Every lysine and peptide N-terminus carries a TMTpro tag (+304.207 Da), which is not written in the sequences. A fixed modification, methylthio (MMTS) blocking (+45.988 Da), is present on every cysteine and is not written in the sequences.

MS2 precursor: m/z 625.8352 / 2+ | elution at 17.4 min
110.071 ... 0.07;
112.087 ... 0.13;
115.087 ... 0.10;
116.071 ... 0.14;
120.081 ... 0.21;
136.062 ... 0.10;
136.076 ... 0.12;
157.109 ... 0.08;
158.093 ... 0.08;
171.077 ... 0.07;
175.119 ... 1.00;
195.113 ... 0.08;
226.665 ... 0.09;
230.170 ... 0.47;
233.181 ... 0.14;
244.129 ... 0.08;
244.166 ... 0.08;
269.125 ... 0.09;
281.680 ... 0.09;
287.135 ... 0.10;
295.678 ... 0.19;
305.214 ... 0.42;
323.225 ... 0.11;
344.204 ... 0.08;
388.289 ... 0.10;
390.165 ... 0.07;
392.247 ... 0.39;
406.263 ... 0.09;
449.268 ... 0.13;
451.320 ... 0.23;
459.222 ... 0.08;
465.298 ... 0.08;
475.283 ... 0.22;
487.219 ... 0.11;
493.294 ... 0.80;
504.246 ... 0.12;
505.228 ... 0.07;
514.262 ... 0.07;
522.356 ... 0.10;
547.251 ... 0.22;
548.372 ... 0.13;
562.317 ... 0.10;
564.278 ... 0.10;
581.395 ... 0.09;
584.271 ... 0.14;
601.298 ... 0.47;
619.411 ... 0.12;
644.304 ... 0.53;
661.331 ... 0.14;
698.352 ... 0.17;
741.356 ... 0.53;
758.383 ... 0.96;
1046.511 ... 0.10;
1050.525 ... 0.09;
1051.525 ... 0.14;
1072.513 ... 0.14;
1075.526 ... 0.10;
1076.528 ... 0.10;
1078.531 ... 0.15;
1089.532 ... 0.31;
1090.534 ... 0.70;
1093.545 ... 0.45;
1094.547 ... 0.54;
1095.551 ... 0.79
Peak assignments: 175.12 -> y1+ +R, 564.28 -> y4+ +PYE, 661.33 -> y5+ +P, 758.38 -> y6+ +P, 392.25 -> b1+ +S, 493.29 -> b2+ +T, 157.11 -> y1-H2O+, 158.09 -> y1-NH3+, 287.14 -> y2-NH3+, 547.25 -> y4-NH3+, 644.30 -> y5-NH3+, 741.36 -> y6-NH3+, 475.28 -> b2-H2O+, 465.30 -> a2+, 390.17 -> int PYE, 487.22 -> int PPYE, 584.27 -> int PPPYE, 112.09 -> Imm-R-NH3, 136.08 -> Imm-Y, 305.21 -> whole tag
Best candidate: STPPPYER [99%]
PTMs: only the fixed ones
Formula: C50[13C]7H88N12[15N]2O17
Monoisotopic mass: 1249.6627 Da
Explained intensity: 44%
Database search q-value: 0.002
Source protein: RNA-binding protein 14 (RBM14, Q96PK6)
Species: Homo sapiens
Cleavage: one end was not made by the enzyme

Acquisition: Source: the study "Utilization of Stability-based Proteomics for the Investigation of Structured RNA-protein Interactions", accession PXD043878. Organism(s): Homo sapiens. Experimental condition: strain: LNCaP; material: nuclear lysate. Proteolysis: trypsin. Mass spectrometer Orbitrap Exploris 480, fragmentation HCD.